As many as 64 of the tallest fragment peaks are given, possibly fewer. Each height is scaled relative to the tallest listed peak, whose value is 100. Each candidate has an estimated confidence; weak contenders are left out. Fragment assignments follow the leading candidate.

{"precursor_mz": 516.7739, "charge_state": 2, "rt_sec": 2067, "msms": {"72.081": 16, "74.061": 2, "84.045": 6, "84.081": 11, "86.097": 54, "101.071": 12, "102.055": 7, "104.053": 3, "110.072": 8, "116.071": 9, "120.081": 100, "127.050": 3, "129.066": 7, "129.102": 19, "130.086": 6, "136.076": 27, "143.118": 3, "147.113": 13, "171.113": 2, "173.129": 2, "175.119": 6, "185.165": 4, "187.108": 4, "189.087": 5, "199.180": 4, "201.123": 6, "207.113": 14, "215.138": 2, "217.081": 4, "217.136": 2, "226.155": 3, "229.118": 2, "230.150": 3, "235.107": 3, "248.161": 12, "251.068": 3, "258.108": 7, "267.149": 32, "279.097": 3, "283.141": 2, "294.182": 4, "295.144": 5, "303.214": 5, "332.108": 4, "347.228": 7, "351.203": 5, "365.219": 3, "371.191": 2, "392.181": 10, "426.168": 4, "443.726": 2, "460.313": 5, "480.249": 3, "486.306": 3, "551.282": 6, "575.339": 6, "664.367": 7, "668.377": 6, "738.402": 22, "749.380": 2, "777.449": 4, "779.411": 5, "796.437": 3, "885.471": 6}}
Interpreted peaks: y1 +K 147.11, y2 +T 248.16, y3 +V 347.23, y4 +I 460.31, y5 +D 575.34, y6 +Y 738.40, y7 +F 885.47, b2 +FF 295.14, y1-H2O 129.10, y1-NH3 130.09, y2-H2O 230.15, a2 267.15, int VT-CO 173.13, int VT 201.12, int DI 229.12, int YD 279.10, int YDI 392.18, int FYD 426.17, Imm-V 72.08, Imm-T 74.06, Imm-K-NH3 84.08, Imm-L/I 86.10, Imm-F 120.08, Imm-Y 136.08
Best hit: FFYDIVTK
Match confidence: very high
Mods: none | Chemical formula: C52H73N9O13 | Monoisotopic mass: 1031.5328 Da | Precursor error: +0.4 ppm | Matched intensity: 67% | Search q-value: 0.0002 | Protein: EF-hand domain-containing protein (pdam_00020054, A0A3M6T6W9)

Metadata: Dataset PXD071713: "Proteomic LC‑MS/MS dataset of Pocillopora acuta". Sample: Pocillopora acuta. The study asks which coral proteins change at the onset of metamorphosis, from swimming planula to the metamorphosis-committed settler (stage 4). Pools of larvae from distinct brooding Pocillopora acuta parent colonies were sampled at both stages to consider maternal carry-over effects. Recorded for this sample: material: whole larvae (pool of 10); time: planula larva. The protease here was trypsin. Peptides were fragmented with HCD and the spectra were recorded on Q Exactive HF.